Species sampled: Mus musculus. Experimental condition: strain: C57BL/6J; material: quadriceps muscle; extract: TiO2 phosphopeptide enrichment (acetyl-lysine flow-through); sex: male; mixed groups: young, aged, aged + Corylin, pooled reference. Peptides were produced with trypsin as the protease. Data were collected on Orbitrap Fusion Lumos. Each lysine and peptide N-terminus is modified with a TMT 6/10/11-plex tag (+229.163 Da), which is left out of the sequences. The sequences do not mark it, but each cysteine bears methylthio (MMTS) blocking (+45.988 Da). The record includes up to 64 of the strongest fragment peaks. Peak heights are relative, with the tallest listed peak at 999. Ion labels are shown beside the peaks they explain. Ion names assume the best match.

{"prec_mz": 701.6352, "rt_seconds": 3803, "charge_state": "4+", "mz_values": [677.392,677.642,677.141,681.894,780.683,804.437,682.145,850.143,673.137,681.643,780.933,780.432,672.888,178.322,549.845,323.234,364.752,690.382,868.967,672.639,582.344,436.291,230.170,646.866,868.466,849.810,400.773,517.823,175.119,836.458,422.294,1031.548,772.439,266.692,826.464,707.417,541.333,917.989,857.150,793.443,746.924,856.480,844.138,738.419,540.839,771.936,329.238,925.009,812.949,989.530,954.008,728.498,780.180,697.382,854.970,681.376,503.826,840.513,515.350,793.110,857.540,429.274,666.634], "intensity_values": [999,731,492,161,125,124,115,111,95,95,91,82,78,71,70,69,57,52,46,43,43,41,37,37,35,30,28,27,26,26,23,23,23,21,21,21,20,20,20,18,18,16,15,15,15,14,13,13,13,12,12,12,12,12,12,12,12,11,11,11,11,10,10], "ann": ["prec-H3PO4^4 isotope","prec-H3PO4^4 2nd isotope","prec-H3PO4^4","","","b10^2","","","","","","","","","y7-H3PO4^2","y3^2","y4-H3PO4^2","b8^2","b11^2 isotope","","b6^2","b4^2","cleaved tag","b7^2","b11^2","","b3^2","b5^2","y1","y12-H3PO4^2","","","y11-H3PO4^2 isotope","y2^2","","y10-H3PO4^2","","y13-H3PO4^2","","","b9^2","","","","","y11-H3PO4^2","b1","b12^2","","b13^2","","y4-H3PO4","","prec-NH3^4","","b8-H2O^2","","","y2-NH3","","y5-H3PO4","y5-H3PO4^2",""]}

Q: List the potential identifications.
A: VKNAYEESLDQLET(ph)LKR (prob. 99%)

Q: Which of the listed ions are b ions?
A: b1, b3, b4, b5, b6, b7, b8, b9, b10, b11, b12 and b13.

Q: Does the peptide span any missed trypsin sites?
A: 2 (after K2 and K16).

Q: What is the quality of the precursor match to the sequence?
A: With a calculated m/z of 701.6357, the error comes to -0.7 ppm.